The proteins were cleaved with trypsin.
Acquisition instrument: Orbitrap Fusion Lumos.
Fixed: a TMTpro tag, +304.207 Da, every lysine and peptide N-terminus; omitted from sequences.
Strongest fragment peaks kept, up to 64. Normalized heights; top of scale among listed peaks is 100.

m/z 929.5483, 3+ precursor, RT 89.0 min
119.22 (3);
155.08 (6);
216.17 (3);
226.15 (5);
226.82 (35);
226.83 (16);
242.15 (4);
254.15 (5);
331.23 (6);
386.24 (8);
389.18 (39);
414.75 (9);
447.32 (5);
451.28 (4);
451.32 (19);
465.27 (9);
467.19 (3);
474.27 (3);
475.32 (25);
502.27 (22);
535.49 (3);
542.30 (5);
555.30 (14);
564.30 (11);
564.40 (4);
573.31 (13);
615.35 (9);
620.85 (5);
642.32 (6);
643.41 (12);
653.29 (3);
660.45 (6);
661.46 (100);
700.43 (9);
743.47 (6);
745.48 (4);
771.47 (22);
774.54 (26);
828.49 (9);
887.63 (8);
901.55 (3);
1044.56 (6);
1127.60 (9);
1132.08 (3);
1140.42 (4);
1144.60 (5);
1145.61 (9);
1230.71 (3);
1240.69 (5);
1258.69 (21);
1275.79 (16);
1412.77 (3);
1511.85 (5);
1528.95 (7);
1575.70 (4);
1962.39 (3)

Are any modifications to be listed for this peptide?
The answer is no.

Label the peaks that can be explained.
| m/z | ion |
|---|---|
| 451.32 | y_1 |
| 564.40 | y_2 |
| 661.46 | y_3 |
| 331.23 | y_3++ |
| 774.54 | y_4 |
| 887.63 | y_5 |
| 1275.79 | y_8 |
| 1528.95 | y_11 |
| 475.32 | b_2 |
| 643.41 | b_4 |
| 700.43 | b_5 |
| 771.47 | b_6 |
| 828.49 | b_7 |
| 1044.56 | b_9 |
| 1145.61 | b_10 |
| 1258.69 | b_11 |
| 1412.77 | b_13 |
| 1511.85 | b_14 |
| 1127.60 | b_10-H2O |
| 1240.69 | b_11-H2O |
| 447.32 | a_2 |
| 743.47 | a_6 |
| 1230.71 | a_11 |
| 155.08 | PG internal |
| 242.15 | QI internal |
| 254.15 | PGV internal |
| 389.18 | PYQ internal |
| 502.27 | PYQI internal |
| 615.35 | PYQIL internal |
| 642.32 | PGVPYQ internal |

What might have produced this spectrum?
GLPAGAGTDTLPGVPYQILPLK (prob. 99%)

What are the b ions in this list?
b2, b4, b5, b6, b7, b9, b10, b11, b13 and b14.

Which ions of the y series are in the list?
y1, y2, y3, y4, y5, y8 and y11.